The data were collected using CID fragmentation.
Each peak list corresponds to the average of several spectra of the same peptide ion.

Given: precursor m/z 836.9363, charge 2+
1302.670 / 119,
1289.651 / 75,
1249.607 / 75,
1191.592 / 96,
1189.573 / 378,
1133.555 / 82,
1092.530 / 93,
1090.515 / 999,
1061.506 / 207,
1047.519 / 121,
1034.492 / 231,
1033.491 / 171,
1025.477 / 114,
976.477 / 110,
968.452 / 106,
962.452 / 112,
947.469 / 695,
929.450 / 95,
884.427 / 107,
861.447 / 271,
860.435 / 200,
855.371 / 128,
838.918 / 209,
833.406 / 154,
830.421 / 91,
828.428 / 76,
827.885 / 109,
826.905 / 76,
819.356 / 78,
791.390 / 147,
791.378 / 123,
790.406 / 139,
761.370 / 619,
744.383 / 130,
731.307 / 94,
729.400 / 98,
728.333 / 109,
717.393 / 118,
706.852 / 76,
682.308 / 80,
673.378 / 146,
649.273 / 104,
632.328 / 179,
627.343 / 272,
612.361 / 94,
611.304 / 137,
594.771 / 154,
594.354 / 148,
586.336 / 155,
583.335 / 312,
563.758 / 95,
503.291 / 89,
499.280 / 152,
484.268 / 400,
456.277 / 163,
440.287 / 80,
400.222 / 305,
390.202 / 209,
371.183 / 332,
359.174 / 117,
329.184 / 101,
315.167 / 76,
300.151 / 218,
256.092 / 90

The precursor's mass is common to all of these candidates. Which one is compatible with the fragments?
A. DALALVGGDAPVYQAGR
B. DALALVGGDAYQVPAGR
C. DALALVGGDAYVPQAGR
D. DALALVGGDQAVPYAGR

B, that is, DALALVGGDAYQVPAGR. The number of matched b and y ions is 11 for A, 14 for B, 12 for C and 10 for D.

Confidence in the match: 99%
Annotation: y4 400.222, y5 499.280, y6 627.343, y7 790.406, y8 861.447, y9 976.477, y10 1033.491, y11 1090.515, y12 1189.573, y13 1302.670, b3 300.151, b4 371.183, b5 484.268, b6 583.335, a5 456.277, p-NH3++ 828.428